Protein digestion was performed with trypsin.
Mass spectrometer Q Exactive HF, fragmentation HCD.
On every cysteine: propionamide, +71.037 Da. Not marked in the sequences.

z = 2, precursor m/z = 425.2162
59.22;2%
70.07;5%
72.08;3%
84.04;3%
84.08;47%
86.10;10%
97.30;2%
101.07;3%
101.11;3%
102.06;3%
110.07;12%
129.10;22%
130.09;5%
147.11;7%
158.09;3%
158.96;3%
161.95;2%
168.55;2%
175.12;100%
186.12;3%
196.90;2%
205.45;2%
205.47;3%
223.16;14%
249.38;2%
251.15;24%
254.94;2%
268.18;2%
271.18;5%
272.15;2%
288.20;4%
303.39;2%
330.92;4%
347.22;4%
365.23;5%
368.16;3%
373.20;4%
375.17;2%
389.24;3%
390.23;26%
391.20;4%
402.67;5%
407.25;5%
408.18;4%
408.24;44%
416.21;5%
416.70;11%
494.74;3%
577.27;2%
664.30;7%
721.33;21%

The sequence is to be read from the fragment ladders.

The precursor ion at m/z 425.2162 carries charge 2+, so its neutral mass is 848.418 Da.

Start at 19.018 (water plus a proton) and follow the y series from the C-terminus:
y1 175.12: +156.10 = R
y3 391.20: +216.08 = a gap that could be D + T, or E + S
y4 577.27: +186.07 = W
y5 664.30: +87.03 = S
y6 721.33: +57.03 = G
Delta (MH+ - last y): 128.10 = K

From these steps alone: KGSW<gap 216.08>R.

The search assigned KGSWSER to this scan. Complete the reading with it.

SE accounts for the 216.08 gap (calc. 216.075).
The whole peptide comes to 848.414 Da, against 848.418 measured.

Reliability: fairly high, 95%
Fragment annotation: 84.04 = imm. E-H2O; 84.08 = imm. K-NH3; 101.11 = a1; 102.06 = imm. E; 158.09 = y1-NH3; 175.12 = y1; 186.12 = b2; 391.20 = y3; 416.21 = precursor-H2O++; 416.70 = precursor-NH3++; 577.27 = y4; 664.30 = y5; 721.33 = y6